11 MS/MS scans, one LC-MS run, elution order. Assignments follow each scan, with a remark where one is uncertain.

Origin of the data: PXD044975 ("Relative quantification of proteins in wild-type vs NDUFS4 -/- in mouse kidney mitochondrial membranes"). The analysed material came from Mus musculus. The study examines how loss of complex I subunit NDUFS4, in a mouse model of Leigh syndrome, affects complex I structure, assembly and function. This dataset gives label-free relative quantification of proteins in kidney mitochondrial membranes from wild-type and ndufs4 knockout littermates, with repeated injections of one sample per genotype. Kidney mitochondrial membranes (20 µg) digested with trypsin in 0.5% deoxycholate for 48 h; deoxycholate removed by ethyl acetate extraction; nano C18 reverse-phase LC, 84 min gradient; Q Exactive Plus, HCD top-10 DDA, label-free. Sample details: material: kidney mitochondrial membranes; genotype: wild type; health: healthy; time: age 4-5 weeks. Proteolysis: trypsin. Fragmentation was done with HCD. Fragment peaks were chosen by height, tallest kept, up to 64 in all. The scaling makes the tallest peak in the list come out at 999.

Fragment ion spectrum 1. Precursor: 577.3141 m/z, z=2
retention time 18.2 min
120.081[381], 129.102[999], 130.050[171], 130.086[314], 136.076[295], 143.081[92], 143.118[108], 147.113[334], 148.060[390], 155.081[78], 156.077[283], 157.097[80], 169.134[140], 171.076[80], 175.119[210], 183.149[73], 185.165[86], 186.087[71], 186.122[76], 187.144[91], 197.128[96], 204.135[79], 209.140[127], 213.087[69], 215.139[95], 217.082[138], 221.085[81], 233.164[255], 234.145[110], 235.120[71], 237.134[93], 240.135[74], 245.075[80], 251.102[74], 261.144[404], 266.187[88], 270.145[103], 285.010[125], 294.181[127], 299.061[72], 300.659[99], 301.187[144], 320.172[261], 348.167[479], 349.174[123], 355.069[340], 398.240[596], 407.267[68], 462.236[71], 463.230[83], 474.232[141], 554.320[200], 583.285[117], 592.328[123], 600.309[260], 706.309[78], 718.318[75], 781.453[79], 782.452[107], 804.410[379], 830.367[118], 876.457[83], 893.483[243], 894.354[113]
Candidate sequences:
- KTQNQPPVLE, probability 0.55
- other, probability 0.45
Peak labels:
120.081[381] = ?, 129.102[999] = ?, 130.050[171] = y1-H2O, 130.086[314] = ?, 136.076[295] = ?, 143.081[92] = ?, 143.118[108] = ?, 147.113[334] = ?, 148.060[390] = y1, 155.081[78] = ?, 156.077[283] = ?, 157.097[80] = ?, 169.134[140] = ?, 171.076[80] = ?, 175.119[210] = ?, 183.149[73] = ?, 185.165[86] = ?, 186.087[71] = ?, 186.122[76] = ?, 187.144[91] = ?, 197.128[96] = ?, 204.135[79] = ?, 209.140[127] = ?, 213.087[69] = ?, 215.139[95] = ?, 217.082[138] = ?, 221.085[81] = ?, 233.164[255] = ?, 234.145[110] = ?, 235.120[71] = ?, 237.134[93] = ?, 240.135[74] = ?, 245.075[80] = ?, 251.102[74] = ?, 261.144[404] = y2, 266.187[88] = ?, 270.145[103] = ?, 285.010[125] = ?, 294.181[127] = ?, 299.061[72] = ?, 300.659[99] = b5^2+, 301.187[144] = ?, 320.172[261] = ?, 348.167[479] = ?, 349.174[123] = ?, 355.069[340] = ?, 398.240[596] = ?, 407.267[68] = ?, 462.236[71] = ?, 463.230[83] = ?, 474.232[141] = ?, 554.320[200] = y5, 583.285[117] = b5-NH3, 592.328[123] = ?, 600.309[260] = b5, 706.309[78] = ?, 718.318[75] = ?, 781.453[79] = ?, 782.452[107] = ?, 804.410[379] = ?, 830.367[118] = ?, 876.457[83] = b8-NH3, 893.483[243] = b8, 894.354[113] = ?

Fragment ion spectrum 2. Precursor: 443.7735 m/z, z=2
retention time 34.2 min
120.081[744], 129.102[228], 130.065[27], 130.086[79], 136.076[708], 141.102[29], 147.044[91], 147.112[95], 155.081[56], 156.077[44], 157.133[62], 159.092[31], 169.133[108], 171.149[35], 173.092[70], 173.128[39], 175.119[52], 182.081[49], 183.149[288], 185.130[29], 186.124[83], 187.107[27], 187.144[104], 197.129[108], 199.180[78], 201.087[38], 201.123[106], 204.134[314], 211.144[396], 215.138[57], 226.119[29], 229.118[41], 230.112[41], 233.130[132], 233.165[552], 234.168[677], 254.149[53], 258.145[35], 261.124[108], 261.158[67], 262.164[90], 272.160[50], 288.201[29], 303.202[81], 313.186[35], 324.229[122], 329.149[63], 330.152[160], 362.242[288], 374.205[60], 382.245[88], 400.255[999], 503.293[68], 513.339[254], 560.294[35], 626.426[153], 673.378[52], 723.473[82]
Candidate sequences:
- YPLIPVGK, probability 0.99
Mods: none
Share of listed intensity explained: 46%
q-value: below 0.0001
Cleavage: one end was not made by the enzyme
Peak labels:
120.081[744] = ?, 129.102[228] = y1-H2O, 130.065[27] = ?, 130.086[79] = y1-NH3, 136.076[708] = immonium Y, 141.102[29] = ?, 147.044[91] = ?, 147.112[95] = y1, 155.081[56] = ?, 156.077[44] = ?, 157.133[62] = ?, 159.092[31] = ?, 169.133[108] = ?, 171.149[35] = ?, 173.092[70] = ?, 173.128[39] = ?, 175.119[52] = ?, 182.081[49] = ?, 183.149[288] = ?, 185.130[29] = ?, 186.124[83] = y2-H2O, 187.107[27] = y2-NH3, 187.144[104] = ?, 197.129[108] = ?, 199.180[78] = ?, 201.087[38] = ?, 201.123[106] = ?, 204.134[314] = y2, 211.144[396] = ?, 215.138[57] = ?, 226.119[29] = ?, 229.118[41] = ?, 230.112[41] = ?, 233.130[132] = a2, 233.165[552] = ?, 234.168[677] = ?, 254.149[53] = internal-PVG, 258.145[35] = ?, 261.124[108] = b2, 261.158[67] = ?, 262.164[90] = ?, 272.160[50] = ?, 288.201[29] = ?, 303.202[81] = y3, 313.186[35] = ?, 324.229[122] = internal-PLI, 329.149[63] = ?, 330.152[160] = ?, 362.242[288] = y7^2+, 374.205[60] = b3, 382.245[88] = y4-H2O, 400.255[999] = y4, 503.293[68] = ?, 513.339[254] = y5, 560.294[35] = ?, 626.426[153] = y6, 673.378[52] = ?, 723.473[82] = y7

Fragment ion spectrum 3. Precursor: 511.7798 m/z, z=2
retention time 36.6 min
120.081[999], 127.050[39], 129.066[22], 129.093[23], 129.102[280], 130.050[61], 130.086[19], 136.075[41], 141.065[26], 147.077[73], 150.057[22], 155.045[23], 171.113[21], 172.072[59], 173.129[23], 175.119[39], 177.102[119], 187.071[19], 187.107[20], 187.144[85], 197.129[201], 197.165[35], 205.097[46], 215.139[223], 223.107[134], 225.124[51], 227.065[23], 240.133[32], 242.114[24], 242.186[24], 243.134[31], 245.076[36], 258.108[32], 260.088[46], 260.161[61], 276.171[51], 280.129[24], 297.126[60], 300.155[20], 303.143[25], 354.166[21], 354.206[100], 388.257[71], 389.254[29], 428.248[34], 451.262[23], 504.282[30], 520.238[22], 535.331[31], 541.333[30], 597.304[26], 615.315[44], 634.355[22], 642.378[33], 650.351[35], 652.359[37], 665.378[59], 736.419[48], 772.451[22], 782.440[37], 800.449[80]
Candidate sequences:
- KLDALTTGFG, probability 0.90
Mods: none
Share of listed intensity explained: 37%
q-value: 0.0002
Cleavage: one end was not made by the enzyme
Peak labels:
120.081[999] = immonium F, 127.050[39] = ?, 129.066[22] = ?, 129.093[23] = ?, 129.102[280] = ?, 130.050[61] = ?, 130.086[19] = ?, 136.075[41] = ?, 141.065[26] = ?, 147.077[73] = ?, 150.057[22] = ?, 155.045[23] = ?, 171.113[21] = ?, 172.072[59] = ?, 173.129[23] = ?, 175.119[39] = ?, 177.102[119] = ?, 187.071[19] = ?, 187.107[20] = ?, 187.144[85] = ?, 197.129[201] = ?, 197.165[35] = ?, 205.097[46] = y2-H2O, 215.139[223] = ?, 223.107[134] = y2, 225.124[51] = ?, 227.065[23] = ?, 240.133[32] = ?, 242.114[24] = ?, 242.186[24] = b2, 243.134[31] = ?, 245.076[36] = ?, 258.108[32] = ?, 260.088[46] = ?, 260.161[61] = ?, 276.171[51] = ?, 280.129[24] = y3, 297.126[60] = ?, 300.155[20] = internal-LDA, 303.143[25] = ?, 354.166[21] = ?, 354.206[100] = ?, 388.257[71] = ?, 389.254[29] = ?, 428.248[34] = b4, 451.262[23] = ?, 504.282[30] = ?, 520.238[22] = ?, 535.331[31] = ?, 541.333[30] = b5, 597.304[26] = ?, 615.315[44] = ?, 634.355[22] = ?, 642.378[33] = b6, 650.351[35] = ?, 652.359[37] = ?, 665.378[59] = ?, 736.419[48] = ?, 772.451[22] = a8, 782.440[37] = b8-H2O, 800.449[80] = b8

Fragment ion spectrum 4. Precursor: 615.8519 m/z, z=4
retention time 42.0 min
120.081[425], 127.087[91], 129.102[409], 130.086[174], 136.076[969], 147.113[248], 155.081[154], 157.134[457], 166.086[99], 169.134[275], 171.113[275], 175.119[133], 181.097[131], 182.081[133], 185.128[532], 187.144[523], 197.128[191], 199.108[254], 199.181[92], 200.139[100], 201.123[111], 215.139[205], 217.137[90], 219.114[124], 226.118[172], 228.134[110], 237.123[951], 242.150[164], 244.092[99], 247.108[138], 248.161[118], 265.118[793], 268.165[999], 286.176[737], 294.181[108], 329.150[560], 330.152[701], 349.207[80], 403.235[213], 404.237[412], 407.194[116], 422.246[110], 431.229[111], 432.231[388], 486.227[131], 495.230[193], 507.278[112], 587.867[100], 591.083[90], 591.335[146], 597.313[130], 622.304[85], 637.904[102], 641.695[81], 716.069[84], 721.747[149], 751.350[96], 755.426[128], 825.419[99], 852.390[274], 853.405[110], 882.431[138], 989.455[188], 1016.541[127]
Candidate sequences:
- VPTLQVLRPGLVVVHTEDGTTTK, probability 0.99
Mods: none
Share of listed intensity explained: 20%
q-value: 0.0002
Cleavage: one end was not made by the enzyme
Peak labels:
120.081[425] = ?, 127.087[91] = ?, 129.102[409] = y1-H2O, 130.086[174] = y1-NH3, 136.076[969] = ?, 147.113[248] = y1, 155.081[154] = ?, 157.134[457] = ?, 166.086[99] = ?, 169.134[275] = a2, 171.113[275] = ?, 175.119[133] = ?, 181.097[131] = ?, 182.081[133] = ?, 185.128[532] = ?, 187.144[523] = ?, 197.128[191] = b2, 199.108[254] = ?, 199.181[92] = ?, 200.139[100] = ?, 201.123[111] = ?, 215.139[205] = ?, 217.137[90] = ?, 219.114[124] = ?, 226.118[172] = ?, 228.134[110] = ?, 237.123[951] = ?, 242.150[164] = ?, 244.092[99] = ?, 247.108[138] = ?, 248.161[118] = y2, 265.118[793] = ?, 268.165[999] = ?, 286.176[737] = ?, 294.181[108] = ?, 329.150[560] = ?, 330.152[701] = ?, 349.207[80] = y3, 403.235[213] = ?, 404.237[412] = ?, 407.194[116] = ?, 422.246[110] = ?, 431.229[111] = ?, 432.231[388] = ?, 486.227[131] = y9-H2O^2+, 495.230[193] = y9^2+, 507.278[112] = y5, 587.867[100] = b11^2+, 591.083[90] = y22^4+, 591.335[146] = y22^4+ isotope, 597.313[130] = ?, 622.304[85] = y6, 637.904[102] = ?, 641.695[81] = ?, 716.069[84] = ?, 721.747[149] = y20^3+, 751.350[96] = y7, 755.426[128] = y21^3+, 825.419[99] = ?, 852.390[274] = y8, 853.405[110] = ?, 882.431[138] = ?, 989.455[188] = y9, 1016.541[127] = ?

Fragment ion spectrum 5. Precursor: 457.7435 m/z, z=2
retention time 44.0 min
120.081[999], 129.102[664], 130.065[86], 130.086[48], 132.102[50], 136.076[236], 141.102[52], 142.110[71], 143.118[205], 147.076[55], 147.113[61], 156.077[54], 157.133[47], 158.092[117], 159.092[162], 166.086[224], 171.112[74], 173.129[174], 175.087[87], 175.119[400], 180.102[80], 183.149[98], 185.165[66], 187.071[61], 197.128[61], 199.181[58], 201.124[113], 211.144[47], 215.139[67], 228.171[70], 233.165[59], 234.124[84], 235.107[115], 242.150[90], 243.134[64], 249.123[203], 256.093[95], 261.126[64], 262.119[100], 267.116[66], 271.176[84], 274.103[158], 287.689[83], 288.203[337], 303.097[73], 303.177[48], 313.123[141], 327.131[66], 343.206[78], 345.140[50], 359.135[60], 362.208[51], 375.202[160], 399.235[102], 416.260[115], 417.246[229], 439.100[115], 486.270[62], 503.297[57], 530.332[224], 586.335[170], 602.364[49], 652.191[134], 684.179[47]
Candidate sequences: none found

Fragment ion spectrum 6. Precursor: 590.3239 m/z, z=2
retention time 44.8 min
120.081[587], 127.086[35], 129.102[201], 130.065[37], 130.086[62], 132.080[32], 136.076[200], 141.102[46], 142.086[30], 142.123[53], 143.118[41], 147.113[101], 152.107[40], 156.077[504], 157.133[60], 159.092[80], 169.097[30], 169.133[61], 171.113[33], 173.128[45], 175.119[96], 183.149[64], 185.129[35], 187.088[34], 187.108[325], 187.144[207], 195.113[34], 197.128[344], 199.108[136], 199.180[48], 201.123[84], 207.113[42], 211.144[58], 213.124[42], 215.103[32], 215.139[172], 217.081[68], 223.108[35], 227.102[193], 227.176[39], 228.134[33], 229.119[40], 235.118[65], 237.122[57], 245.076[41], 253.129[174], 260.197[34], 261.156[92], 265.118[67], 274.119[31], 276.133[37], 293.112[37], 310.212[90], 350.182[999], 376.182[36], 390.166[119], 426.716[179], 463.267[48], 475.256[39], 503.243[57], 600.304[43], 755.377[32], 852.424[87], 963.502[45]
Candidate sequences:
- LTLPEYLPPH, probability 0.99
Mods: none
Share of listed intensity explained: 56%
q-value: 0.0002
Cleavage: one end was not made by the enzyme
Peak labels:
120.081[587] = ?, 127.086[35] = ?, 129.102[201] = ?, 130.065[37] = ?, 130.086[62] = ?, 132.080[32] = ?, 136.076[200] = immonium Y, 141.102[46] = ?, 142.086[30] = ?, 142.123[53] = ?, 143.118[41] = ?, 147.113[101] = ?, 152.107[40] = ?, 156.077[504] = y1, 157.133[60] = ?, 159.092[80] = ?, 169.097[30] = ?, 169.133[61] = ?, 171.113[33] = ?, 173.128[45] = ?, 175.119[96] = ?, 183.149[64] = internal-LP-CO, 185.129[35] = ?, 187.088[34] = ?, 187.108[325] = ?, 187.144[207] = a2, 195.113[34] = internal-PP, 197.128[344] = b2-H2O, 199.108[136] = internal-PE-CO, 199.180[48] = ?, 201.123[84] = ?, 207.113[42] = ?, 211.144[58] = internal-LP, 213.124[42] = ?, 215.103[32] = ?, 215.139[172] = b2, 217.081[68] = ?, 223.108[35] = ?, 227.102[193] = internal-PE, 227.176[39] = ?, 228.134[33] = ?, 229.119[40] = ?, 235.118[65] = y2-H2O, 237.122[57] = ?, 245.076[41] = ?, 253.129[174] = y2, 260.197[34] = ?, 261.156[92] = ?, 265.118[67] = internal-EY-CO, 274.119[31] = ?, 276.133[37] = ?, 293.112[37] = internal-EY, 310.212[90] = b3-H2O, 350.182[999] = y3, 376.182[36] = ?, 390.166[119] = internal-PEY, 426.716[179] = y7^2+, 463.267[48] = y4, 475.256[39] = ?, 503.243[57] = ?, 600.304[43] = internal-PEYLP, 755.377[32] = y6, 852.424[87] = y7, 963.502[45] = ?

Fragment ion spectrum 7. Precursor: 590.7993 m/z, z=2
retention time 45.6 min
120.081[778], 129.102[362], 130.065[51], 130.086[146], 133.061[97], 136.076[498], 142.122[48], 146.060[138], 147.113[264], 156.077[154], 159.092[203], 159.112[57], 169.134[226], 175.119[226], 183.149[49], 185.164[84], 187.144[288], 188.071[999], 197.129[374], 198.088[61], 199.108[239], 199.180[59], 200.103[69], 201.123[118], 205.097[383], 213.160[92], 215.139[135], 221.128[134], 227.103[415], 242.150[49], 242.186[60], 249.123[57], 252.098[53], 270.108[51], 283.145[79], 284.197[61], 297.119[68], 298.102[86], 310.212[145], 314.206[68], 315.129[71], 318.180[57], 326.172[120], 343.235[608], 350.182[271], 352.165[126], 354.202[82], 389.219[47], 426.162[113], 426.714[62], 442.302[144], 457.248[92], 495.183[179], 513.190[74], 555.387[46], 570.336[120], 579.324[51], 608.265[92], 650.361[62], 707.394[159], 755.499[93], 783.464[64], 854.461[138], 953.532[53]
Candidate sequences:
- LKEEEVTFW, probability 0.35
- other, probability 0.65
Peak labels:
120.081[778] = immonium F, 129.102[362] = ?, 130.065[51] = ?, 130.086[146] = ?, 133.061[97] = ?, 136.076[498] = ?, 142.122[48] = ?, 146.060[138] = ?, 147.113[264] = ?, 156.077[154] = ?, 159.092[203] = immonium W, 159.112[57] = ?, 169.134[226] = ?, 175.119[226] = ?, 183.149[49] = ?, 185.164[84] = ?, 187.144[288] = ?, 188.071[999] = ?, 197.129[374] = ?, 198.088[61] = ?, 199.108[239] = ?, 199.180[59] = ?, 200.103[69] = ?, 201.123[118] = ?, 205.097[383] = y1, 213.160[92] = ?, 215.139[135] = ?, 221.128[134] = ?, 227.103[415] = ?, 242.150[49] = ?, 242.186[60] = b2, 249.123[57] = ?, 252.098[53] = ?, 270.108[51] = ?, 283.145[79] = ?, 284.197[61] = ?, 297.119[68] = ?, 298.102[86] = ?, 310.212[145] = ?, 314.206[68] = ?, 315.129[71] = ?, 318.180[57] = ?, 326.172[120] = ?, 343.235[608] = a3, 350.182[271] = ?, 352.165[126] = y2, 354.202[82] = b3-NH3, 389.219[47] = ?, 426.162[113] = ?, 426.714[62] = ?, 442.302[144] = ?, 457.248[92] = ?, 495.183[179] = ?, 513.190[74] = ?, 555.387[46] = ?, 570.336[120] = ?, 579.324[51] = ?, 608.265[92] = ?, 650.361[62] = ?, 707.394[159] = ?, 755.499[93] = ?, 783.464[64] = ?, 854.461[138] = ?, 953.532[53] = ?

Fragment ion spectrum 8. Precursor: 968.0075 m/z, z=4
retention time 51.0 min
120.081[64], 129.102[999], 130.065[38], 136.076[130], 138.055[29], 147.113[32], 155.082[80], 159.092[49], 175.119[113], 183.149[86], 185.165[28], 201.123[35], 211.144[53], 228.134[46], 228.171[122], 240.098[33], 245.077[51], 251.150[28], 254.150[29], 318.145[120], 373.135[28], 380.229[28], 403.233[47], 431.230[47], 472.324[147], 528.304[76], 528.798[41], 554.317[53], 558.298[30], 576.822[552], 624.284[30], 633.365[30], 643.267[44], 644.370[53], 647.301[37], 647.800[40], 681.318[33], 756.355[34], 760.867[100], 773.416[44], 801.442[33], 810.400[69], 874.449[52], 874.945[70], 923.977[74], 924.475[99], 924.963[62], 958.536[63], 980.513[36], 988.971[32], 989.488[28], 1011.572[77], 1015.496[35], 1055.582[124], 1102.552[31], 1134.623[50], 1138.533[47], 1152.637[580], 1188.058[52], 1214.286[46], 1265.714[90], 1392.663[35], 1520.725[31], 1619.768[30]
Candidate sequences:
- VKPGYLGTAFAHYDVQVIDEQGNVLPPGKEGDIAIR picked at isotope +2, probability 0.80
- VKPGYLGTAFAHYDVQVIDEQGN[+0.9840]VLPPGKEGDIAIR picked at isotope +1, probability 0.05
- other, probability 0.15
Peak labels, taking the likeliest candidate:
120.081[64] = immonium F, 129.102[999] = ?, 130.065[38] = ?, 136.076[130] = immonium Y, 138.055[29] = ?, 147.113[32] = ?, 155.082[80] = internal-PG, 159.092[49] = ?, 175.119[113] = y1, 183.149[86] = ?, 185.165[28] = ?, 201.123[35] = ?, 211.144[53] = b2-NH3, 228.134[46] = internal-VQ, 228.171[122] = b2, 240.098[33] = ?, 245.077[51] = internal-DE, 251.150[28] = ?, 254.150[29] = ?, 318.145[120] = internal-PGY, 373.135[28] = internal-DEQ, 380.229[28] = internal-PPGK, 403.233[47] = ?, 431.230[47] = internal-PGYL, 472.324[147] = y4, 528.304[76] = y10^2+, 528.798[41] = ?, 554.317[53] = ?, 558.298[30] = ?, 576.822[552] = y11^2+, 624.284[30] = ?, 633.365[30] = y12^2+, 643.267[44] = ?, 644.370[53] = y6, 647.301[37] = ?, 647.800[40] = ?, 681.318[33] = ?, 756.355[34] = ?, 760.867[100] = b14^2+, 773.416[44] = y7, 801.442[33] = ?, 810.400[69] = b15^2+, 874.449[52] = b16^2+, 874.945[70] = b16^2+ isotope, 923.977[74] = b17^2+, 924.475[99] = b17^2+ isotope, 924.963[62] = ?, 958.536[63] = y9, 980.513[36] = b18^2+, 988.971[32] = ?, 989.488[28] = ?, 1011.572[77] = ?, 1015.496[35] = ?, 1055.582[124] = y10, 1102.552[31] = b20^2+, 1134.623[50] = y11-H2O, 1138.533[47] = ?, 1152.637[580] = y11, 1188.058[52] = ?, 1214.286[46] = ?, 1265.714[90] = y12, 1392.663[35] = ?, 1520.725[31] = ?, 1619.768[30] = ?

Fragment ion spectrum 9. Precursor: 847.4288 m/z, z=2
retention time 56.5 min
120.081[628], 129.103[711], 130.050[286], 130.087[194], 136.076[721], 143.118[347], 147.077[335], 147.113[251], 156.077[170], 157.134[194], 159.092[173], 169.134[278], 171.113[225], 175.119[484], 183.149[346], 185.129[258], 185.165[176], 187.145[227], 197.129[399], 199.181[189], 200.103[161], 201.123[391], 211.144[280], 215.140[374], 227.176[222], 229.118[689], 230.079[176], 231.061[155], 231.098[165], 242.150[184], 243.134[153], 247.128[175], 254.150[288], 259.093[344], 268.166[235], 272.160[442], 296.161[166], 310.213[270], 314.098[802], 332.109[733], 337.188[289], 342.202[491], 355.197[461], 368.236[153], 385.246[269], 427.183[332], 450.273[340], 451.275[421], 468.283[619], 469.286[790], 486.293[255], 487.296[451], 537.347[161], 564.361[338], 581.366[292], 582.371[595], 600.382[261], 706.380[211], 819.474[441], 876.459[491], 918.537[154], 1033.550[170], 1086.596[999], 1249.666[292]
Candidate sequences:
- DDTIYPLPETLNFR, probability 0.85
- other, probability 0.15
Mods: none
Share of listed intensity explained: 25%
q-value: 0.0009
Cleavage: one end was not made by the enzyme
Peak labels:
120.081[628] = immonium F, 129.103[711] = ?, 130.050[286] = ?, 130.087[194] = ?, 136.076[721] = immonium Y, 143.118[347] = ?, 147.077[335] = ?, 147.113[251] = ?, 156.077[170] = ?, 157.134[194] = ?, 159.092[173] = ?, 169.134[278] = ?, 171.113[225] = ?, 175.119[484] = y1, 183.149[346] = ?, 185.129[258] = ?, 185.165[176] = ?, 187.145[227] = ?, 197.129[399] = ?, 199.181[189] = ?, 200.103[161] = ?, 201.123[391] = ?, 211.144[280] = ?, 215.140[374] = ?, 227.176[222] = ?, 229.118[689] = ?, 230.079[176] = ?, 231.061[155] = b2, 231.098[165] = ?, 242.150[184] = ?, 243.134[153] = ?, 247.128[175] = ?, 254.150[288] = ?, 259.093[344] = ?, 268.166[235] = ?, 272.160[442] = ?, 296.161[166] = ?, 310.213[270] = ?, 314.098[802] = b3-H2O, 332.109[733] = b3, 337.188[289] = ?, 342.202[491] = ?, 355.197[461] = ?, 368.236[153] = ?, 385.246[269] = ?, 427.183[332] = b4-H2O, 450.273[340] = ?, 451.275[421] = ?, 468.283[619] = ?, 469.286[790] = ?, 486.293[255] = ?, 487.296[451] = ?, 537.347[161] = ?, 564.361[338] = ?, 581.366[292] = ?, 582.371[595] = ?, 600.382[261] = ?, 706.380[211] = ?, 819.474[441] = ?, 876.459[491] = y7, 918.537[154] = ?, 1033.550[170] = ?, 1086.596[999] = y9, 1249.666[292] = y10

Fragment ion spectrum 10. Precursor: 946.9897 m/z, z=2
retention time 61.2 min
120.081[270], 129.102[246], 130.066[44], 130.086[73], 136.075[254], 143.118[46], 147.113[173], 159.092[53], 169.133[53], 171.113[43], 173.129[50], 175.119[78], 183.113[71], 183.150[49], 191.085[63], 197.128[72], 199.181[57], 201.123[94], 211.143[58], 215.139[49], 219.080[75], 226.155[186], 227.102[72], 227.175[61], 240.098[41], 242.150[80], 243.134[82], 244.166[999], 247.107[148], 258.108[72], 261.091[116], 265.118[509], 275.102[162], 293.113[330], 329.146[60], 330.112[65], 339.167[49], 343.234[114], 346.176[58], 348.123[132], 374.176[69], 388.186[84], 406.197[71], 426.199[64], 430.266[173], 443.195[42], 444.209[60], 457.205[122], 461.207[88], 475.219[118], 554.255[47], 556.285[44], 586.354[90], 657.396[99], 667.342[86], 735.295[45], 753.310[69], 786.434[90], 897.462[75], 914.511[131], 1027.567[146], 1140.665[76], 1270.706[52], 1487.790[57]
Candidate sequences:
- EYLSMELLQEAGVSVPK, probability 0.99
Mods: none
Share of listed intensity explained: 78%
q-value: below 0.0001
Cleavage: one end was not made by the enzyme
Peak labels:
120.081[270] = ?, 129.102[246] = y1-H2O, 130.066[44] = ?, 130.086[73] = y1-NH3, 136.075[254] = immonium Y, 143.118[46] = ?, 147.113[173] = y1, 159.092[53] = ?, 169.133[53] = internal-VP-CO, 171.113[43] = ?, 173.129[50] = internal-LS-CO, 175.119[78] = ?, 183.113[71] = internal-LS-H2O, 183.150[49] = ?, 191.085[63] = internal-SM-CO, 197.128[72] = internal-VP, 199.181[57] = internal-LL-CO, 201.123[94] = internal-LS, 211.143[58] = ?, 215.139[49] = internal-EL-CO, 219.080[75] = internal-SM, 226.155[186] = y2-H2O, 227.102[72] = ?, 227.175[61] = internal-LL, 240.098[41] = internal-QE-H2O, 242.150[80] = internal-LQ, 243.134[82] = internal-EL, 244.166[999] = y2, 247.107[148] = ?, 258.108[72] = internal-QE, 261.091[116] = internal-ME, 265.118[509] = a2, 275.102[162] = b2-H2O, 293.113[330] = b2, 329.146[60] = internal-QEA, 330.112[65] = internal-SME-H2O, 339.167[49] = ?, 343.234[114] = y3, 346.176[58] = ?, 348.123[132] = internal-SME, 374.176[69] = internal-MEL, 388.186[84] = b3-H2O, 406.197[71] = b3, 426.199[64] = ?, 430.266[173] = y4, 443.195[42] = ?, 444.209[60] = ?, 457.205[122] = ?, 461.207[88] = internal-LSME, 475.219[118] = b4-H2O, 554.255[47] = ?, 556.285[44] = ?, 586.354[90] = y6, 657.396[99] = y7, 667.342[86] = ?, 735.295[45] = b6-H2O, 753.310[69] = b6, 786.434[90] = y8, 897.462[75] = y9-NH3, 914.511[131] = ?, 1027.567[146] = y10, 1140.665[76] = y11, 1270.706[52] = ?, 1487.790[57] = y14

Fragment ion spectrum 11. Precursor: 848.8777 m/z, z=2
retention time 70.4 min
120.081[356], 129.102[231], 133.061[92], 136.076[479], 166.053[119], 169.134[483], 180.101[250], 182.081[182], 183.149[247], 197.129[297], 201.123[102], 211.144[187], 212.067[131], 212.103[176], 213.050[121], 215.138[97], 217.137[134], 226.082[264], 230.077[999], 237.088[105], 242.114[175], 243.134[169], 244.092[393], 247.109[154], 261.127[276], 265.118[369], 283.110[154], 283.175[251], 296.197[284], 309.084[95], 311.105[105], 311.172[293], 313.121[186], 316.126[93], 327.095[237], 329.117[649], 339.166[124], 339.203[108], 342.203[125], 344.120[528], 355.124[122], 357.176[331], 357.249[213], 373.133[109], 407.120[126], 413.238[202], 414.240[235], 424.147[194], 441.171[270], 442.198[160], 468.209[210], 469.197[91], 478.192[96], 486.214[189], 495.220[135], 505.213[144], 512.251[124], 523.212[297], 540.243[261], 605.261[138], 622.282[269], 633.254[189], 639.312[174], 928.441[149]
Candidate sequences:
- DNNPVVMLENELM[+15.9949]Y, probability 0.98
Mods: oxidation on M13
Share of listed intensity explained: 48%
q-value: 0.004
Cleavage: one end was not made by the enzyme
Peak labels:
120.081[356] = ?, 129.102[231] = ?, 133.061[92] = ?, 136.076[479] = immonium Y, 166.053[119] = ?, 169.134[483] = ?, 180.101[250] = ?, 182.081[182] = y1, 183.149[247] = ?, 197.129[297] = ?, 201.123[102] = ?, 211.144[187] = ?, 212.067[131] = b2-H2O, 212.103[176] = ?, 213.050[121] = b2-NH3, 215.138[97] = ?, 217.137[134] = ?, 226.082[264] = ?, 230.077[999] = b2, 237.088[105] = ?, 242.114[175] = ?, 243.134[169] = ?, 244.092[393] = ?, 247.109[154] = ?, 261.127[276] = ?, 265.118[369] = y2-CH4SO, 283.110[154] = ?, 283.175[251] = ?, 296.197[284] = internal-PVV, 309.084[95] = ?, 311.105[105] = y2-H2O, 311.172[293] = internal-NPV, 313.121[186] = ?, 316.126[93] = a3, 327.095[237] = b3-NH3, 329.117[649] = y2, 339.166[124] = internal-LEN-H2O, 339.203[108] = ?, 342.203[125] = ?, 344.120[528] = b3, 355.124[122] = internal-ENE-H2O, 357.176[331] = internal-LEN, 357.249[213] = ?, 373.133[109] = internal-ENE, 407.120[126] = ?, 413.238[202] = ?, 414.240[235] = ?, 424.147[194] = b4-NH3, 441.171[270] = b4, 442.198[160] = y3, 468.209[210] = ?, 469.197[91] = ?, 478.192[96] = ?, 486.214[189] = ?, 495.220[135] = ?, 505.213[144] = ?, 512.251[124] = a5, 523.212[297] = b5-NH3, 540.243[261] = b5, 605.261[138] = ?, 622.282[269] = b6-NH3, 633.254[189] = ?, 639.312[174] = b6, 928.441[149] = ?